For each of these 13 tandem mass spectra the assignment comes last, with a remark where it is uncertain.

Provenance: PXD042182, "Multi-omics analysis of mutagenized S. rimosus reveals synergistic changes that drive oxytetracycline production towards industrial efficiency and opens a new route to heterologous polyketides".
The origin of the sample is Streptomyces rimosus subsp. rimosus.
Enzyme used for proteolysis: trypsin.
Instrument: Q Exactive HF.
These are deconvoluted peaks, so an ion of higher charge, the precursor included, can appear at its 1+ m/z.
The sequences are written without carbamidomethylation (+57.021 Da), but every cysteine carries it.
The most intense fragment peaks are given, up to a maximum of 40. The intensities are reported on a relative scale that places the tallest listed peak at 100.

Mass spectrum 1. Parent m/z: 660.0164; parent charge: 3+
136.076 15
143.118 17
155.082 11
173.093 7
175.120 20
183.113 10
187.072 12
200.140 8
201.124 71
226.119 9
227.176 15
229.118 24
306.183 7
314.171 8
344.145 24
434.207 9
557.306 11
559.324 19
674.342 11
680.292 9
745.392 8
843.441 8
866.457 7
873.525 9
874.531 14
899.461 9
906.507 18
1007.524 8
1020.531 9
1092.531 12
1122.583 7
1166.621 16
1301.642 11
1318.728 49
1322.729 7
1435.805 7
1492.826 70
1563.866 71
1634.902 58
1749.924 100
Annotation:
int GP	155.082
y1	175.120
int DA	187.072
a2	201.124
int AGP	226.119
b2	229.118
int LEA	314.171
b3	344.145
y5	559.324
y6	674.342
y7	745.392
y18-H2O++	866.457
y9	899.461
y12	1166.621
y13	1322.729
y14	1435.805
y15	1492.826
y16	1563.866
y17	1634.902
y18	1749.924
Assignment: DLDAAGLRPVAGPADLEAAR
ID confidence: firm
Calculated monoisotopic mass: 1977.0280 Da | Mass error: -0.3 ppm | Source protein: ATPase family associated with various cellular activities (AAA) (SRIMR7_25160, A0ABY3Z588) | Residues: 200-219 | Organism: Streptomyces rimosus | Residues the ladder does not order: D1-L2, P9-A11, G12-P13, L16-A19

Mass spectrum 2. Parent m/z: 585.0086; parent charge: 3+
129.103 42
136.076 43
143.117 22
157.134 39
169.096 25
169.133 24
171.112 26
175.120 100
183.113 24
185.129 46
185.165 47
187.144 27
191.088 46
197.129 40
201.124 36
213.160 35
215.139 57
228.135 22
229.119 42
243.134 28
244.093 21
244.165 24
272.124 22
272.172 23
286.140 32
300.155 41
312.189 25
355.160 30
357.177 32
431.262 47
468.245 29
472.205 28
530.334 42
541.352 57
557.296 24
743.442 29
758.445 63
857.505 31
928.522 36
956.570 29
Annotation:
y1-H2O	129.103
a2	185.165
y2-NH3	201.124
b2	213.160
int GVA	228.135
int DGV	272.124
y5	431.262
y6	530.334
y8	758.445
y9	857.505
y10	956.570
Assignment: IVIAEDGVVVDLVGGVAK
ID confidence: good
Calculated monoisotopic mass: 1752.0033 Da | Mass error: +0.4 ppm | Source protein: Ribonuclease J (rnj, A0ABY3YXA4) | Residues: 422-439 | Organism: Streptomyces rimosus | Residues the ladder does not order: I1-V2, I3-V8, D11-L12, G14-K18

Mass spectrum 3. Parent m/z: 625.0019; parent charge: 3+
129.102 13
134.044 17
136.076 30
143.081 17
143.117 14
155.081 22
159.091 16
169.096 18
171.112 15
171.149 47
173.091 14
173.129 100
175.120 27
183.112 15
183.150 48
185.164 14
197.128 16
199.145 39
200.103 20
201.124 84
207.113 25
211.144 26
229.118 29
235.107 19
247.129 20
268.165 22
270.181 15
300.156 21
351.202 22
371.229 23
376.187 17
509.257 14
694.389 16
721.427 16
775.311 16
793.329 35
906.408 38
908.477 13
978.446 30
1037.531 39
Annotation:
y1	134.044
a2	171.149
b2	199.145
y2-H2O	229.118
y2	247.129
b3	270.181
b4	371.229
b8-H2O	721.427
Assignment: VVATPGLTVGLENFLDLD
ID confidence: good
Calculated monoisotopic mass: 1871.9880 Da | Mass error: -2.2 ppm | Source protein: 4-hydroxy-tetrahydrodipicolinate reductase (dapB, A0ABY3YY15) | Residues: 233-250 | Organism: Streptomyces rimosus | Residues the ladder does not order: P5-D16

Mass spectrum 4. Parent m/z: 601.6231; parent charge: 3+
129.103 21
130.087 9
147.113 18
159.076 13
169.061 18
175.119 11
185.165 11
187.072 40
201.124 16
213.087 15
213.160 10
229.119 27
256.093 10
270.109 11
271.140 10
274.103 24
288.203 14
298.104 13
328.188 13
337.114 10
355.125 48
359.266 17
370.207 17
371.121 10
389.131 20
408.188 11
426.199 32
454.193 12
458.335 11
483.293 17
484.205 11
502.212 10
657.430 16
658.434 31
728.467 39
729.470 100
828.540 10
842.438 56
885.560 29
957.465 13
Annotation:
y1-H2O	129.103
y1-NH3	130.087
y1	147.113
Assignment: GSGGKPEWVTEVAGEDGK
ID confidence: tentative

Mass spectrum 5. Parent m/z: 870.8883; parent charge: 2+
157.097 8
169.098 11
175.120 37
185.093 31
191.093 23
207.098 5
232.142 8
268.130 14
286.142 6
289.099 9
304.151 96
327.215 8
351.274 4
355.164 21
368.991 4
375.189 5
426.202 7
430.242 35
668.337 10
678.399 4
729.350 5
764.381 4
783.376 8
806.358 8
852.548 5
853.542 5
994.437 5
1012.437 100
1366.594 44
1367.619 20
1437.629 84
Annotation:
int PS-CO	157.097
int PA	169.098
int PS	185.093
y2	207.098
y3-H2O	286.142
y3	304.151
b3	327.215
int DPAA	355.164
y4	375.189
int PAADA	426.202
b6	668.337
y8	729.350
b10	1012.437
b14	1366.594
b15	1437.629
Assignment: VARPEDDGGDPAADAPST
ID confidence: good
Calculated monoisotopic mass: 1739.7598 Da | Mass error: +1.3 ppm | Source protein: HTH-type transcriptional regulator LutR (lutR3, A0ABY3YYH8) | Residues: 228-245 | Organism: Streptomyces rimosus | Residues the ladder does not order: V1-R3, P4-D6, D7-D10, P11-D14, S17-T18

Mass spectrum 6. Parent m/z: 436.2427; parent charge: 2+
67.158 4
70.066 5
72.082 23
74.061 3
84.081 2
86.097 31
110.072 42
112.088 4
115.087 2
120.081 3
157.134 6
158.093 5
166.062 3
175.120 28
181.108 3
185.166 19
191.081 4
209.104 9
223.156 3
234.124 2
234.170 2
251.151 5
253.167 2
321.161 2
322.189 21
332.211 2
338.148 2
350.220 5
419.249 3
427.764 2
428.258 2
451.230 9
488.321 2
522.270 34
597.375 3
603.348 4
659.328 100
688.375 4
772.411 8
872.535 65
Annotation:
V immonium	72.082
L/I immonium	86.097
H immonium	110.072
R-NH3 immonium	112.088
F immonium	120.081
y1-NH3	158.093
y1	175.120
int HA-CO	181.108
a2	185.166
int HA	209.104
int LH-CO	223.156
int LH	251.151
y5-H2O++	321.161
y2	322.189
b3-H2O	332.211
int HAE	338.148
b3	350.220
y3	451.230
y4	522.270
y5	659.328
y6	772.411
Assignment: VLHAEFR
ID confidence: firm
Calculated monoisotopic mass: 870.4712 Da | Mass error: -0.4 ppm | Source protein: 3-hydroxybutyryl-CoA dehydrogenase (mmgB1, A0ABY3YV66) | Residues: 581-587 | Organism: Streptomyces rimosus | Residues the ladder does not order: none

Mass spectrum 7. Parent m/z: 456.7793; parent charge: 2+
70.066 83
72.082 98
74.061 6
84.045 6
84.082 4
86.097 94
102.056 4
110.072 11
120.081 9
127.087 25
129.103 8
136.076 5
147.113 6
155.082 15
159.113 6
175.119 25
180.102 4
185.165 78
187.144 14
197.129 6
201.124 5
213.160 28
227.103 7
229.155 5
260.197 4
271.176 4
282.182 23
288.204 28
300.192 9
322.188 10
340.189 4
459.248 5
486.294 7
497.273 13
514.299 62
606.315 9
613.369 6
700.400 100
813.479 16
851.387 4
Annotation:
P immonium	70.066
V immonium	72.082
E-H2O immonium	84.045
L/I immonium	86.097
E immonium	102.056
y1	175.119
a2	185.165
int VP	197.129
int LS	201.124
b2	213.160
int PE	227.103
y2-NH3	271.176
b3-H2O	282.182
y2	288.204
b3	300.192
int PEL	340.189
y4-NH3	497.273
y4	514.299
y5	613.369
y6	700.400
y7	813.479
Assignment: VLSVPELR
ID confidence: firm
Calculated monoisotopic mass: 911.5440 Da | Mass error: +0.0 ppm | Source protein: LL-diaminopimelate aminotransferase (dapL1, A0ABY3YSN7) | Residues: 160-167 | Organism: Streptomyces rimosus | Residues the ladder does not order: P5-E6

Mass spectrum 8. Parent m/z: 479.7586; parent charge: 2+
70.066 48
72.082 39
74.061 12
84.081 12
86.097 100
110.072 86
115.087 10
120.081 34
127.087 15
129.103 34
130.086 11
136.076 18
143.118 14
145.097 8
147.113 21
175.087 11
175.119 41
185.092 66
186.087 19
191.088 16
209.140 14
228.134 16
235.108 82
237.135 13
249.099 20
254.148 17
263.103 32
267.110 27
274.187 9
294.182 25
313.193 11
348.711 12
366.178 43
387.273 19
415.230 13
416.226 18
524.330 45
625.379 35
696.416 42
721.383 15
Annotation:
V immonium	72.082
T immonium	74.061
L/I immonium	86.097
H immonium	110.072
F immonium	120.081
y1	175.119
a2	235.108
b2	263.103
y2	274.187
y5++	313.193
y6++	348.711
y3	387.273
y4	524.330
y5	625.379
y6	696.416
Assignment: DFATHIVR
ID confidence: firm
Calculated monoisotopic mass: 957.5032 Da | Mass error: -0.6 ppm | Source protein: Phosphoenolpyruvate transferase (cofD, A0ABY3Z5N9) | Residues: 95-102 | Organism: Streptomyces rimosus | Residues the ladder does not order: D1-F2

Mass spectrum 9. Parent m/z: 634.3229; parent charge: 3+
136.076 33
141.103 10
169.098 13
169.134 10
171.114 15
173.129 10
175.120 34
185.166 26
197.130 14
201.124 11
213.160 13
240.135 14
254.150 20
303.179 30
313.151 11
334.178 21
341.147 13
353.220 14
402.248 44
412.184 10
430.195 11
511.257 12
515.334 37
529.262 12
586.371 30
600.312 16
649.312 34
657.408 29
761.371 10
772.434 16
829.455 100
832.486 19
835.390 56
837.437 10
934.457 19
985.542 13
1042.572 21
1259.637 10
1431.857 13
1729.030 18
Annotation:
int VA	171.114
y1	175.120
int VI-CO	185.166
int VI	213.160
y3	303.179
b4-H2O	341.147
y4	402.248
b5-H2O	412.184
b5	430.195
b6-H2O	511.257
y5	515.334
b6	529.262
y6	586.371
y7	657.408
y8	772.434
y9	829.455
y11	985.542
y12	1042.572
Assignment: GDSVAVIGCGGVGDAAIVGAR
ID confidence: firm
Calculated monoisotopic mass: 1899.9473 Da | Mass error: -0.2 ppm | Source protein: S-(Hydroxymethyl)mycothiol dehydrogenase (SRIMR7_27450, A0ABY3Z6Y7) | Residues: 180-200 | Organism: Streptomyces rimosus | Residues the ladder does not order: G1-A5, I7-C9, G11-V12, G19-A20

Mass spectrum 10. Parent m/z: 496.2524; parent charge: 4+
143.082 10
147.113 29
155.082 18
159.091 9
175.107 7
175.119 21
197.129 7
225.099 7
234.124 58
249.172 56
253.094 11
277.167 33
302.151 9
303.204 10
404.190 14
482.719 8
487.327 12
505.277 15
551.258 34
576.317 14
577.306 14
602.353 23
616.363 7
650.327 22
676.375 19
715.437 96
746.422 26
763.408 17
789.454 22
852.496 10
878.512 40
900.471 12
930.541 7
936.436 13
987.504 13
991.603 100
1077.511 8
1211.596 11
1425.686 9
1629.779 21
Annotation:
b2	143.082
y1	175.119
int PGF	302.151
y4	404.190
y5	551.258
y6	650.327
y7	763.408
y8	900.471
y9	987.504
y11	1211.596
y13	1425.686
y15	1629.779
Assignment: AALPGFVDSHSHLVFGGDR
ID confidence: firm
Calculated monoisotopic mass: 1980.9806 Da | Mass error: -0.1 ppm | Source protein: Imidazolonepropionase (hutI, A0ABY3Z533) | Residues: 75-93 | Organism: Streptomyces rimosus | Residues the ladder does not order: L3-P4, G5-F6, V7-D8, S9-H10, G16-D18

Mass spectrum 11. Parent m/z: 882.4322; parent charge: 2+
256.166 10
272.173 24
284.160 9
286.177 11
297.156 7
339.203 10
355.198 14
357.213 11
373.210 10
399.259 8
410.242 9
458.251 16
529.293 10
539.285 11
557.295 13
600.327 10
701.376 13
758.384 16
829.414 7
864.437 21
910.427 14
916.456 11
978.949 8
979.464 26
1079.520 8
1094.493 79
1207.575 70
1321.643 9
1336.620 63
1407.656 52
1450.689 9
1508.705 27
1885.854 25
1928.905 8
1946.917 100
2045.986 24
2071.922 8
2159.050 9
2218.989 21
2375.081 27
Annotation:
b3	256.166
y2	272.173
int ALT	286.177
b4-H2O	339.203
b4	357.213
b5-H2O	410.242
y3	458.251
y4	529.293
b6-H2O	539.285
b6	557.295
y5	600.327
y6	701.376
y7	864.437
y8	979.464
y9	1094.493
y10	1207.575
y11	1336.620
y12	1407.656
y13	1508.705
Assignment: AALTAEIDDYTAAWPR
ID confidence: firm
Calculated monoisotopic mass: 1762.8526 Da | Mass error: -1.6 ppm | Source protein: Aminodeoxyfutalosine deaminase (add2, A0ABY3YY86) | Residues: 348-363 | Organism: Streptomyces rimosus | Residues the ladder does not order: A1-L3, P15-R16

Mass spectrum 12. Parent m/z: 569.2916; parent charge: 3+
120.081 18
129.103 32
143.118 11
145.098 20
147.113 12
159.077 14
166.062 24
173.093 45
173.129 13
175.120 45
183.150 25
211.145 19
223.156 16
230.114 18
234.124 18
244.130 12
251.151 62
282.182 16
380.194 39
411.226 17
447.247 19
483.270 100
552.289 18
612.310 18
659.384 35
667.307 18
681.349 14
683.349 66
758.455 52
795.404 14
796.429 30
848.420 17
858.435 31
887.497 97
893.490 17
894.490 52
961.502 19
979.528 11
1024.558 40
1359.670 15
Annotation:
y1-H2O	129.103
y1	147.113
y12++	681.349
y7	848.420
y8	961.502
Assignment: SGTVTAVELDTNDQKK
ID confidence: good
Calculated monoisotopic mass: 1704.8530 Da | Mass error: -0.0 ppm | Source protein: Peptidase propeptide and YPEB domain protein (SRIMR7_08755, A0ABY3YWB7) | Residues: 112-127 | Organism: Streptomyces rimosus | Residues the ladder does not order: S1-V4, T5-E8, D10-K15

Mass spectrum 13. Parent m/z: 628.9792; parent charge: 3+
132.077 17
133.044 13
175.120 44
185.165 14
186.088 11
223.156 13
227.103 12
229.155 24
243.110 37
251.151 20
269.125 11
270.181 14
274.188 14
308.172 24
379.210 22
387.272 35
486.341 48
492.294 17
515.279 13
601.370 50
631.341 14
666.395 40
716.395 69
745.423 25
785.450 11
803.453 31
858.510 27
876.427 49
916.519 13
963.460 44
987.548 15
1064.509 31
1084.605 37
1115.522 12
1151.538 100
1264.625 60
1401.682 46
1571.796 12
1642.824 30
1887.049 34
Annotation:
C(cam) immonium	133.044
y1	175.120
int GQ	186.088
int HL-CO	223.156
b3	243.110
int HL	251.151
y2	274.188
int AVH	308.172
int AAVH	379.210
y3	387.272
y4	486.341
y5	601.370
y6	716.395
y7	876.427
y8	963.460
y9	1064.509
y10	1151.538
y11	1264.625
y12	1401.682
y14	1571.796
y15	1642.824
Assignment: GGQAAVHLSTSCDDVLVR
ID confidence: firm
Calculated monoisotopic mass: 1883.9160 Da | Mass error: -0.1 ppm | Source protein: SnoaL-like domain-containing protein (SRIMR7_02430, A0ABY3YUI3) | Residues: 113-130 | Organism: Streptomyces rimosus | Residues the ladder does not order: G1-Q3, A5-V6